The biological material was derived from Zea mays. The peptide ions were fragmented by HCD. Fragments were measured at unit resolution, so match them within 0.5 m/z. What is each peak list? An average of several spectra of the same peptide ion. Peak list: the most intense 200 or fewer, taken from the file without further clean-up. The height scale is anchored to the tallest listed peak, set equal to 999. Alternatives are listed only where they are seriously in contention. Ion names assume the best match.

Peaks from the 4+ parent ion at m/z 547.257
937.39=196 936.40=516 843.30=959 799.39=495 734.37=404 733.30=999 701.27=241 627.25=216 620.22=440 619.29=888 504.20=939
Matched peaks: y4 at 504.20, y5 +D at 619.29, y6 +N at 733.30, b7 at 799.39, b8 +H at 936.40, y5 iso1 at 620.22, y6 iso1 at 734.37, b8 iso1 at 937.39
Peptide: STERPEVHQSNTSNDELSR
Reliability: 90%
Next best: n/a
Elemental formula: C86H140N30O37
Backbone bonds with an ion: 5 of 18